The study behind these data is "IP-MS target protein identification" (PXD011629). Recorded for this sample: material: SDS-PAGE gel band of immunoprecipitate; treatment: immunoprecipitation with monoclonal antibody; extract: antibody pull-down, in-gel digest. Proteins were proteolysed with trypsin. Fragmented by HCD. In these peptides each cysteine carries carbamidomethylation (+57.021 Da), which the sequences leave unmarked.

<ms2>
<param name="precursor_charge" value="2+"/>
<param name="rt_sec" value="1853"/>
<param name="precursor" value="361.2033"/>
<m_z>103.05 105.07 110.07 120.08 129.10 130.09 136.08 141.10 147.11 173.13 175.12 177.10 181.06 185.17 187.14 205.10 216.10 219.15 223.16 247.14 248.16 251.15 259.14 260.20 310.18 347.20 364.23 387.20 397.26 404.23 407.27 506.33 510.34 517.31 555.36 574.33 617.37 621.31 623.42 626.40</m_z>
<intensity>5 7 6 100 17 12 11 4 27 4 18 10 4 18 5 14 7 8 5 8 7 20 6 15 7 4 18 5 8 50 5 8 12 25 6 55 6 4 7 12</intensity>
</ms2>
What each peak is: y_1 +R at 175.12, y_3 +AT at 347.20, y_4 +G at 404.23, y_5 +L at 517.31, y_6 +G at 574.33, b_2 +FG at 205.10, y_2-NH3 at 259.14, y_4-NH3 at 387.20, a_2 at 177.10, Imm-F at 120.08
Peptide call: FGLGATR (99%)
Mods: none
Theoretical neutral mass: 720.3919 Da
Intensity explained: 50%
Backbone bonds with an ion: 5 of 6
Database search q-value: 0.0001
Species: Homo sapiens
Measured neutral mass: 720.392 Da
Residues whose order the peaks leave open: A5-T6